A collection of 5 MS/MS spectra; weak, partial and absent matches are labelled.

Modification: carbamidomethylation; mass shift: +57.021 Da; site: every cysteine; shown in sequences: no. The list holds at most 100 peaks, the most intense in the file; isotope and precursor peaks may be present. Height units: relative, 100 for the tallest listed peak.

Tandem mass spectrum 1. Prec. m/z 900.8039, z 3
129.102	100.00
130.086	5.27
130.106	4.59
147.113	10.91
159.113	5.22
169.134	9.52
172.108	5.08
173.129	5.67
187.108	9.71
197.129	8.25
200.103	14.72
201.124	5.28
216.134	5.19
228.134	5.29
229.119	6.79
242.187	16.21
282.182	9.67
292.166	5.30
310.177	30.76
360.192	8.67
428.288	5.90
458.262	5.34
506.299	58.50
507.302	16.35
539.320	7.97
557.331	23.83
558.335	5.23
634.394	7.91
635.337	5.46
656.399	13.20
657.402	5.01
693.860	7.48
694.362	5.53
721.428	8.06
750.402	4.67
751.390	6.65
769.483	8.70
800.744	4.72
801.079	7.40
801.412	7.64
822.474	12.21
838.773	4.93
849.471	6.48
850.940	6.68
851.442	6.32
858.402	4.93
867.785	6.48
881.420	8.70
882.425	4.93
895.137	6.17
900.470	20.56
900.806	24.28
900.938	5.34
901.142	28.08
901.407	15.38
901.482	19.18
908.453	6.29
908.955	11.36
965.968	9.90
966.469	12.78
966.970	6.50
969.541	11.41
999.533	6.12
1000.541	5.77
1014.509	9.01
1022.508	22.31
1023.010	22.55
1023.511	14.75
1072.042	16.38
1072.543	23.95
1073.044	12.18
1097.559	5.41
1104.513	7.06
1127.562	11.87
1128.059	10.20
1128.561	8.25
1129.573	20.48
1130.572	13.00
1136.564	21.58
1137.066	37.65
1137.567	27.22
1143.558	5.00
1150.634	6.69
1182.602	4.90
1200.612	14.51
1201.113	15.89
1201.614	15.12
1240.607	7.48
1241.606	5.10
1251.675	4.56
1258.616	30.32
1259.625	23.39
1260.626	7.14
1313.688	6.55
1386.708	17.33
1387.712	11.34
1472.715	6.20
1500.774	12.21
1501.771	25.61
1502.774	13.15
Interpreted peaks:
y1 +K	147.113
y2 +Y	310.177
y4 +PV	506.299
y5 +K	634.394
y6 +S	721.428
y7 +T	822.474
y8 +F	969.541
y9 +C	1129.573
y10 +E	1258.616
y11 +K	1386.708
y11^2+	693.860
y12^2+ +L	750.402
y14^2+ +NS	850.940
y15^2+ +D	908.453
y16^2+ +D	965.968
y17^2+ +L	1022.508
y18^2+ +V	1072.042
y19^2+ +E	1136.564
y20^3+ +K	800.744
b2 +VS	187.108
b4 +LK	428.288
b5 +E	557.331
b6 +V	656.399
b7 +L	769.483
b9 +DD	999.533
b11 +NS	1200.612
b12 +L	1313.688
b19^2+	1097.559
y1-H2O	129.102
y1-NH3	130.086
y2-H2O	292.166
y10-H2O	1240.607
y19-H2O^2+	1127.562
b3-H2O	282.182
b5-H2O	539.320
b11-H2O	1182.602
a2	159.113
parent^3+	900.470
int(PV-CO)	169.134
int(SL-CO)	173.129
int(PV)	197.129
int(SL)	201.124
int(SK)	216.134
int(EV)	229.119
int(LK)	242.187
int(PVY)	360.192
int(SLKE)	458.262
y1-H2O 13C	130.106
y4 13C	507.302
b5 13C	558.335
b6 13C	657.402
y11^2+ 13C	694.362
y20^3+ 13C	801.079
y20^3+ 13C2	801.412
y14^2+ 13C	851.442
parent^3+ 13C	900.806
parent^3+ 13C2	901.142
parent^3+ 13C3	901.482
y15^2+ 13C	908.955
y16^2+ 13C	966.469
y16^2+ 13C2	966.970
b9 13C	1000.541
y17^2+ 13C	1023.010
y17^2+ 13C2	1023.511
y18^2+ 13C	1072.543
y18^2+ 13C2	1073.044
y19-H2O^2+ 13C	1128.059
y19-H2O^2+ 13C2	1128.561
y9 13C	1130.572
y19^2+ 13C	1137.066
y19^2+ 13C2	1137.567
b11 13C	1201.614
y10-H2O 13C	1241.606
y10 13C	1259.625
y10 13C2	1260.626
y11 13C	1387.712
Peptide candidates:
- VSLKEVLDDNSLKECFTSKPVYK isolated at M+1 [high]
Modifications: only the fixed ones; Intensity explained: 84%; Bonds covered: 19 of 22

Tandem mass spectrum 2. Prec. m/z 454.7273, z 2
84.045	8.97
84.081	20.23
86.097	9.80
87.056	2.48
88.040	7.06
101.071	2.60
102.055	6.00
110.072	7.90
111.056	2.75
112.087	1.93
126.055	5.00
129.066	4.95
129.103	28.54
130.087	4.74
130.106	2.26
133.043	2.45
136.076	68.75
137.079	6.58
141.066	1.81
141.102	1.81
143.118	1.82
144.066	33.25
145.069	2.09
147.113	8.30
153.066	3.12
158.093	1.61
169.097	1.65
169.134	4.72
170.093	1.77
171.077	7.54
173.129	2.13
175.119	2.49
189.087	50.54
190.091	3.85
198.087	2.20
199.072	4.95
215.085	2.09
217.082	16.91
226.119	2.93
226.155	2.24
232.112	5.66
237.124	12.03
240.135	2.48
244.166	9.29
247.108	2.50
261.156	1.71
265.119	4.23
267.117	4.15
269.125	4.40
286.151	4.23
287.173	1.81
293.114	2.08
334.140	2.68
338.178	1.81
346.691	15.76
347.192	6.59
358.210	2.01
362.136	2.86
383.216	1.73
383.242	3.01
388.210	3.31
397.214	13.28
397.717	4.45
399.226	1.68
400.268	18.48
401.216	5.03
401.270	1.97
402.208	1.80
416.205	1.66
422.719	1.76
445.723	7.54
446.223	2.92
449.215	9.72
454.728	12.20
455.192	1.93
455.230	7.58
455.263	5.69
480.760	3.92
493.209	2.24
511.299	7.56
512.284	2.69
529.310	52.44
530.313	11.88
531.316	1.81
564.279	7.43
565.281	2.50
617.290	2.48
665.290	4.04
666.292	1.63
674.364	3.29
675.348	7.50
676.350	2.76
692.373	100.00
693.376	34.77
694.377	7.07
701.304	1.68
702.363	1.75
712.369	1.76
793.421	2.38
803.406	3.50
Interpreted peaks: -
Peptide candidates: none found

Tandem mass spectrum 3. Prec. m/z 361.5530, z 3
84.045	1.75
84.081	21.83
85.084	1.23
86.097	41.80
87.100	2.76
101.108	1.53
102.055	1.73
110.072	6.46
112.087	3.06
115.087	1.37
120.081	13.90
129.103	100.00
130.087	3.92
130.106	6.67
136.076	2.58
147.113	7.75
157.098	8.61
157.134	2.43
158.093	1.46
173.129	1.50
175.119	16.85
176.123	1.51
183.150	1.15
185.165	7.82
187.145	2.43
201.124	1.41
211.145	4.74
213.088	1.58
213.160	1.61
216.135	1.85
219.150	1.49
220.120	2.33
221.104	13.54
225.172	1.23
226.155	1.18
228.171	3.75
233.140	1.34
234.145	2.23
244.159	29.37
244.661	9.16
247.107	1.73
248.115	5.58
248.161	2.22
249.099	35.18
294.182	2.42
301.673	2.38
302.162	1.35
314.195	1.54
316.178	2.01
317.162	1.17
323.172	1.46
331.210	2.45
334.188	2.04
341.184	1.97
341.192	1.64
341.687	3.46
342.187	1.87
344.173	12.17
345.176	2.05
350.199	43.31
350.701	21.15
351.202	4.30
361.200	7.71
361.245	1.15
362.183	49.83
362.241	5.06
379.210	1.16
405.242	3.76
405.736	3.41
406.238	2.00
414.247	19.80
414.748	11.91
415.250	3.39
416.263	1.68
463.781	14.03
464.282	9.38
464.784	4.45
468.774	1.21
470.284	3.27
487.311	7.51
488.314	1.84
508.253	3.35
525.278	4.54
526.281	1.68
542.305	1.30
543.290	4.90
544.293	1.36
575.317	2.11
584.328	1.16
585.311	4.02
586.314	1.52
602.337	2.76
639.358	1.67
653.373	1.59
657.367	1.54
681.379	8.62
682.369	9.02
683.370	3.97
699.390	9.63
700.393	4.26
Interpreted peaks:
y1 +R	175.119
y4 +GVR	487.311
y4^2+	244.159
y5 +D	602.337
y5^2+	301.673
y6 +P	699.390
y6^2+	350.199
y7^2+ +K	414.247
y8^2+ +V	463.781
y1-NH3	158.093
y2-NH3	314.195
y4-NH3	470.284
y5-H2O	584.328
y5-NH3	585.311
y6-H2O	681.379
y6-NH3	682.369
y6-H2O^2+	341.192
y6-NH3^2+	341.687
y7-H2O^2+	405.242
y7-NH3^2+	405.736
int(GV-CO)	129.103
int(GV)	157.098
int(PD)	213.088
int(KP)	226.155
int(VK)	228.171
int(KPD)	341.184
int(PDGVR)	525.278
imm K-NH3	84.081
imm L/I	86.097
imm K	101.108
imm R-NH3	112.087
imm K-NH3 13C	85.084
imm L/I 13C	87.100
int(GV-CO) 13C	130.106
y1 13C	176.123
y4^2+ 13C	244.661
y6-NH3^2+ 13C	342.187
y6^2+ 13C	350.701
y6^2+ 13C2	351.202
y7-NH3^2+ 13C	406.238
y7^2+ 13C	414.748
y7^2+ 13C2	415.250
y8^2+ 13C	464.282
y8^2+ 13C2	464.784
y4 13C	488.314
int(PDGVR) 13C	526.281
y5-NH3 13C	586.314
y6-NH3 13C	683.370
y6 13C	700.393
Peptide candidates:
- (+42.01)-IVKPDGVRR isolated at M+1 [fairly high]
Modifications: acetylation on the N-terminus; Intensity explained: 66%; Bonds covered: 6 of 8

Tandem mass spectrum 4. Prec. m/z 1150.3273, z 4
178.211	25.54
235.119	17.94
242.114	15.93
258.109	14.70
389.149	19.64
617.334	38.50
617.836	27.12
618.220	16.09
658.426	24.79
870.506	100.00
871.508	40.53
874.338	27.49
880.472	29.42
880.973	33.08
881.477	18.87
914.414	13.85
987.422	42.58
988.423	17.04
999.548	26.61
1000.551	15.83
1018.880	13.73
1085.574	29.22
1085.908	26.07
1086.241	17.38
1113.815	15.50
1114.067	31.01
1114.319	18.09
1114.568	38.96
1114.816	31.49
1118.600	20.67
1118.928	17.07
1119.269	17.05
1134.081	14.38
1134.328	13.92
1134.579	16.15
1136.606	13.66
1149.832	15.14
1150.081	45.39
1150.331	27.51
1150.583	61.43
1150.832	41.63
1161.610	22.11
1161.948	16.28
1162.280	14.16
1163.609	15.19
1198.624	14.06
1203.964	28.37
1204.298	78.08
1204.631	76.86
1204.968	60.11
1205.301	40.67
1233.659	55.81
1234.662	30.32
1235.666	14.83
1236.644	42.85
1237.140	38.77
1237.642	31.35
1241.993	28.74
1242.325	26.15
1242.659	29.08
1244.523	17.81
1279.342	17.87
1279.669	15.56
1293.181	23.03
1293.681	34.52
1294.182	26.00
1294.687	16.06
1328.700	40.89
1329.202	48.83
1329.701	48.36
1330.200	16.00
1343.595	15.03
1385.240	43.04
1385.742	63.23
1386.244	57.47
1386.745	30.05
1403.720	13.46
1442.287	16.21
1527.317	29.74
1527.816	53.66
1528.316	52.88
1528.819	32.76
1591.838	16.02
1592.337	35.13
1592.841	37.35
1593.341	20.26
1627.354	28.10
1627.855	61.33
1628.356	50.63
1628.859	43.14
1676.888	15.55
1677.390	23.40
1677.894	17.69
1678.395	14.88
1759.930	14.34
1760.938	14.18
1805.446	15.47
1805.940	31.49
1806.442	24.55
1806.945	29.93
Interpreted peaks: -
Peptide candidates: unknown

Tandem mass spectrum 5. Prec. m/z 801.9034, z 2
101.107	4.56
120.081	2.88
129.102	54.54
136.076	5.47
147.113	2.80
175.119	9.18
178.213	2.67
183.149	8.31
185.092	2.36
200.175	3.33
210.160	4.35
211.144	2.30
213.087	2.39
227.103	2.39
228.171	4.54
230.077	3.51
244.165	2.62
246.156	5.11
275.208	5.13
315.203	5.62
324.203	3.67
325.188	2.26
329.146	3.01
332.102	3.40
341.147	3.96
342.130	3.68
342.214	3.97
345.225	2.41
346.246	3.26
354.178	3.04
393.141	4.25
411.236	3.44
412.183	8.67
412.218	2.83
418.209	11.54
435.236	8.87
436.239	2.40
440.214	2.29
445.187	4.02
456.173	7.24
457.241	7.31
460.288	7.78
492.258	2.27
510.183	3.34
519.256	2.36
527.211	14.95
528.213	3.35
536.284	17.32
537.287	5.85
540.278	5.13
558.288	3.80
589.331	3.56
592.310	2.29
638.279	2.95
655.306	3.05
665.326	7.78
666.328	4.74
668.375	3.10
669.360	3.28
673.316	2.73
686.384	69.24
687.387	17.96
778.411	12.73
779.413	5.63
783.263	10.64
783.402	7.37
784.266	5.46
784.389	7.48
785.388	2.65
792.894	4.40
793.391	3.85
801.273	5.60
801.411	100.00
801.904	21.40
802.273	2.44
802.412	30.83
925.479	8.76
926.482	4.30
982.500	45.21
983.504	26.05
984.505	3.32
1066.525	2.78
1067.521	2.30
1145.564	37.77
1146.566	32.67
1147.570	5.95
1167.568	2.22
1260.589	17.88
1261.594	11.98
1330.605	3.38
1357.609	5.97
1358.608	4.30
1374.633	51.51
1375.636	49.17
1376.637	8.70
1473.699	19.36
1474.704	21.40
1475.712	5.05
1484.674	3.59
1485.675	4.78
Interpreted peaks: -
Peptide candidates: not identified

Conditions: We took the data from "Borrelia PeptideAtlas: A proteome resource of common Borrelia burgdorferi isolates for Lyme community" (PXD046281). Organism of origin: Borreliella burgdorferi.